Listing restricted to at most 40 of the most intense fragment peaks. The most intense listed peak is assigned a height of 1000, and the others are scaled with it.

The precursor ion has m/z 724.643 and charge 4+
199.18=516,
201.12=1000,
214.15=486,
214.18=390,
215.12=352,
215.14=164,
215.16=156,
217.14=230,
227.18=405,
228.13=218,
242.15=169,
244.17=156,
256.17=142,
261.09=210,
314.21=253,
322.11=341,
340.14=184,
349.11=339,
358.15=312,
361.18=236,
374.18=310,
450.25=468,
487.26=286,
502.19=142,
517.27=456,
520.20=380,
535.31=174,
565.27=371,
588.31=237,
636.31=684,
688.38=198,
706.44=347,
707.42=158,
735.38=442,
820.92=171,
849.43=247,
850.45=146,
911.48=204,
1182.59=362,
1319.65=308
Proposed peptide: MKVILQETLEGVGHLGDLINVADGFAR
Match confidence: 60%
Lower-ranked matches: anything else, 40%
What each peak is:
- y6, 636.31
- y4, 450.25
- y7, 735.38
- y5, 565.27
- y8, 849.43

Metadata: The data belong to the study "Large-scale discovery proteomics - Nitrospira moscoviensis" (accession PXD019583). Sample: Nitrospira moscoviensis. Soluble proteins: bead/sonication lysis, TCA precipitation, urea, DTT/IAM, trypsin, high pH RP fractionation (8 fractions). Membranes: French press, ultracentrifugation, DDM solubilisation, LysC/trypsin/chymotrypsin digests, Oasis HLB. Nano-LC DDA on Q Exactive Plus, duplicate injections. Sample conditions: strain: M-1; genome: NZ_CP011801.1; material: cells; medium: NOB mineral salts medium with nitrite; setting: membrane bioreactor, steady state; extract: membrane protein fraction (DDM solubilised). Enzymatic digestion was performed using trypsin.